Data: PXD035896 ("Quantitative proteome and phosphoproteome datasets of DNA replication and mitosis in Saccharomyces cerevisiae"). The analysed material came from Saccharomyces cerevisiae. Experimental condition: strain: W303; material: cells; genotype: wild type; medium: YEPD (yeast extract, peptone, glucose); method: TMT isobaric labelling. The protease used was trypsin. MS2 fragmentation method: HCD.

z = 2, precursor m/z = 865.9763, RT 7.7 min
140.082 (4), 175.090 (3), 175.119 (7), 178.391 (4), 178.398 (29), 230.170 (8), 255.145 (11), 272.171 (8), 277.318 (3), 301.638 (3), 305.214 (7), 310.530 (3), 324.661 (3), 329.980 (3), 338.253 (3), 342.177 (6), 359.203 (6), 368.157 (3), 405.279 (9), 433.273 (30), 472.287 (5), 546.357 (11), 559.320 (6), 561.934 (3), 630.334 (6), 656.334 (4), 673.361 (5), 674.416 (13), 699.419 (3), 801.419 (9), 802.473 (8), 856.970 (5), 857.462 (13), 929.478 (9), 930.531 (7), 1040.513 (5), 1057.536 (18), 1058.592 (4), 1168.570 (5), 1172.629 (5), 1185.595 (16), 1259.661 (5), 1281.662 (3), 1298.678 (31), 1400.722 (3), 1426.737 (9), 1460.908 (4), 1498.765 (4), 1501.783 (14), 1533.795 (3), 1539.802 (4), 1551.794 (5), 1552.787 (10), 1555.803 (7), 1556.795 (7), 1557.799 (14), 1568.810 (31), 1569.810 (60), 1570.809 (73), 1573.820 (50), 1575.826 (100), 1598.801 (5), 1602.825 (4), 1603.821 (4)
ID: [TMTpro]-QLQQQQNSLSPR - almost certain, 99%
Modified residues: a TMTpro tag on the N-terminus
Theoretical neutral mass: 1729.9396 Da
Cleavages seen: 11 of 11
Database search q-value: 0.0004
Protein match: Regulatory protein MIG1 (MIG1, P27705)
Organism: Saccharomyces cerevisiae
Neutral mass: 1729.938 Da
Residues the ladder does not order: none
Explained peaks:
140.082 4 ?
175.090 3 ?
175.119 7 y1
178.391 4 ?
178.398 29 ?
230.170 8 ?
255.145 11 y2-NH3
272.171 8 y2
277.318 3 ?
301.638 3 ?
305.214 7 cleaved tag
310.530 3 ?
324.661 3 ?
329.980 3 ?
338.253 3 ?
342.177 6 y3-NH3
359.203 6 y3
368.157 3 ?
405.279 9 a1
433.273 30 b1
472.287 5 y4
546.357 11 b2
559.320 6 y5
561.934 3 ?
630.334 6 ?
656.334 4 y6-NH3
673.361 5 y6
674.416 13 b3
699.419 3 ?
801.419 9 y7
802.473 8 b4
856.970 5 prec-H2O(2+)
857.462 13 prec-NH3(2+)
929.478 9 y8
930.531 7 b5
1040.513 5 y9-NH3
1057.536 18 y9
1058.592 4 b6
1168.570 5 y10-NH3
1172.629 5 b7
1185.595 16 y10
1259.661 5 b8
1281.662 3 y11-NH3
1298.678 31 y11
1400.722 3 ?
1426.737 9 ?
1460.908 4 ?
1498.765 4 ?
1501.783 14 ?
1533.795 3 ?
1539.802 4 b11-NH3
1551.794 5 ?
1552.787 10 ?
1555.803 7 ?
1556.795 7 ?
1557.799 14 ?
1568.810 31 ?
1569.810 60 ?
1570.809 73 ?
1573.820 50 ?
1575.826 100 ?
1598.801 5 ?
1602.825 4 ?
1603.821 4 ?